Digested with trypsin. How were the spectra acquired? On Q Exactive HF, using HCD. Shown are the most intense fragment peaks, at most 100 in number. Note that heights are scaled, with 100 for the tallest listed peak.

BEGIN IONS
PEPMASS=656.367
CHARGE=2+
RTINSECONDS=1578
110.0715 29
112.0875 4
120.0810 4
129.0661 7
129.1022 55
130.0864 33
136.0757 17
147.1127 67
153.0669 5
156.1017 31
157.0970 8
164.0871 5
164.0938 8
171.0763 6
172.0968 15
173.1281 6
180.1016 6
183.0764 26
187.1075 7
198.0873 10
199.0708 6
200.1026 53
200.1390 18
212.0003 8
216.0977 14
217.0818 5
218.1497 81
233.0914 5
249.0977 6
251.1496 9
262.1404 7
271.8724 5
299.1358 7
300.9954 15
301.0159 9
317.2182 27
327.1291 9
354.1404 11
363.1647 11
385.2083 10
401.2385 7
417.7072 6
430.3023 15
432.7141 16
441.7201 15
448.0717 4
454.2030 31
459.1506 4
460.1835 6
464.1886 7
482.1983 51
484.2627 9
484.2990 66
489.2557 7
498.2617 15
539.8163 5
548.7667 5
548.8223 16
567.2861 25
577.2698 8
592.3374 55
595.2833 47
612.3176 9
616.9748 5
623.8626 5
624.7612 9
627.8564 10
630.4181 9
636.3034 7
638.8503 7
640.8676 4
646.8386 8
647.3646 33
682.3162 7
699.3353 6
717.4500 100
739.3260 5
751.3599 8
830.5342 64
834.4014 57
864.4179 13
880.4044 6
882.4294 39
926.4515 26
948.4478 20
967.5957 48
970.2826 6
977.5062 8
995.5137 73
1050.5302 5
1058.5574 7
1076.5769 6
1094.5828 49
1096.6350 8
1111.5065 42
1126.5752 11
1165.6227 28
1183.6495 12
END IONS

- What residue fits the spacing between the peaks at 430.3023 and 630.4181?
  The observed gap, 200.1158, agrees with the residue mass of lysine (K) with lactylation, 200.1161.

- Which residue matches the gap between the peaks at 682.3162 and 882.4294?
  The interval measures 200.1132 and matches lysine (K) with lactylation, residue mass 200.1161.

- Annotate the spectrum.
  y1 +K (147.1127) | y2 +A (218.1497) | y3 +V (317.2182) | y4 +L (430.3023) | y5 +K(+72.02) (630.4181) | y6 +S (717.4500) | y7 +I (830.5342) | y8 +H (967.5957) | y8++ (484.2990) | y9 +E (1096.6350) | y9++ (548.8223) | y10++ +S (592.3374) | y11++ +A (627.8564) | b2 +GA (129.0661) | b3 +S (216.0977) | b5 +EH (482.1983) | b6 +I (595.2833) | b7 +S (682.3162) | b8 +K(+72.02) (882.4294) | b8++ (441.7201) | b9 +L (995.5137) | b9++ (498.2617) | b10 +V (1094.5828) | b11 +A (1165.6227) | y1-H2O (129.1022) | y1-NH3 (130.0864) | y2-H2O (200.1390) | y9-H2O++ (539.8163) | b3-H2O (198.0873) | b4-H2O (327.1291) | b5-H2O (464.1886) | b6-H2O (577.2698) | b8-H2O (864.4179) | b8-H2O++ (432.7141) | b9-H2O (977.5062) | b9-H2O++ (489.2557) | b10-H2O (1076.5769) | a5 (454.2030) | a6 (567.2861) | precursor-H2O++ (647.3646) | SE-H2O internal (199.0708) | SE internal (217.0818) | HI internal (251.1496) | SEH internal (354.1404) | ISK(+72.02) internal (401.2385) | immonium H (110.0715)

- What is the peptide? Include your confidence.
  GASEHISK(+72.02)LVAK
Match probability: 90%